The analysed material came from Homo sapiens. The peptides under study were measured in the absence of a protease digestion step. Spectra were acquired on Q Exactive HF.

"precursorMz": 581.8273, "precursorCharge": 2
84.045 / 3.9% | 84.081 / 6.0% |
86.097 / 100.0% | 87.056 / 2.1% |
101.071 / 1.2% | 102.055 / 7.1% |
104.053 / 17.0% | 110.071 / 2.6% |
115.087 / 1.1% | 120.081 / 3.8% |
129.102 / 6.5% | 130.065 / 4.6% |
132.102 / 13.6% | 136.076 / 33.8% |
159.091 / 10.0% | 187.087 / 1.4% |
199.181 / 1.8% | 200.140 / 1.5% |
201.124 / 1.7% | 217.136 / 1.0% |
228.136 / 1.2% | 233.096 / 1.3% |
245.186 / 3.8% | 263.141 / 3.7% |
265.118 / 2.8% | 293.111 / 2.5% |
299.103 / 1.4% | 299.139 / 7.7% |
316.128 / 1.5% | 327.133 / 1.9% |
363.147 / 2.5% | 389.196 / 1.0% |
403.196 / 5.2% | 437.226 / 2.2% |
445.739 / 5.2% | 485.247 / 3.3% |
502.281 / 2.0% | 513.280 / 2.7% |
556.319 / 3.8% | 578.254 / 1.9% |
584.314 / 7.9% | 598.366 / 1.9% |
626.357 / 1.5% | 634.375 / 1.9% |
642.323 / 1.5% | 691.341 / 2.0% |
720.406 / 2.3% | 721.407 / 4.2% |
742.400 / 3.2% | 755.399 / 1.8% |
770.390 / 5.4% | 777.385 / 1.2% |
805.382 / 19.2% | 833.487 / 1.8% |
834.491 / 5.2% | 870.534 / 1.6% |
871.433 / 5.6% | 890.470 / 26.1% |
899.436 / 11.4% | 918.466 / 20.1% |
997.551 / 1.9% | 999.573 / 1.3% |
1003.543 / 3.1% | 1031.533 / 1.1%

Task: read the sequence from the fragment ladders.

Since the precursor at m/z 581.8273 has charge 2+, its neutral mass is 1161.640 Da.

Take water plus a proton (19.018) as the start and read the y series from the C-terminus:
y1 132.102: +113.084 = L/I
y2 245.186: +113.084 = L/I
y(n) 870.534: +625.348 = a stretch of undetermined residues
y(n) 999.573: +129.039 = E
From the last y ion up to MH+: 163.07 = Y

The b series goes from the N-terminus, and its starting value is a proton (1.007):
b2 293.111: +292.104 = a gap that fits E + Y (order open)
b4 578.254: +285.143 = a gap that fits E + R, or V + W (order open)
b5 691.341: +113.087 = L/I
b6 805.382: +114.041 = N
b7 918.466: +113.084 = L/I
b8 1031.533: +113.067 = L/I
(MH+ - H2O) less the final b ion: 113.10 = L/I

These steps get as far as YE<gap 285.143>LNLLL, leaving the gaps open. L stands for leucine or isoleucine, which have the same mass.

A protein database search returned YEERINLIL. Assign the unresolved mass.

285.143: ER, 285.144 by calculation
The whole peptide comes to 1161.639 Da, against 1161.640 measured.

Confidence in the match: confident, 99%
Fragment ions: {"imm L/I": 86.10, "imm Y": 136.08, "a7": 890.47, "b7": 918.47, "b6": 805.38, "y1": 132.10, "imm E": 102.06, "b6^2": 403.20, "imm E-18": 84.05, "y2": 245.19, "a2": 265.12, "int ERIN": 513.28, "b2": 293.11, "imm N": 87.06, "b5": 691.34, "b4": 578.25, "y7": 870.53, "int IN-28": 200.14, "y8": 999.57, "int IN": 228.14, "a6": 777.39, "b8": 1031.53}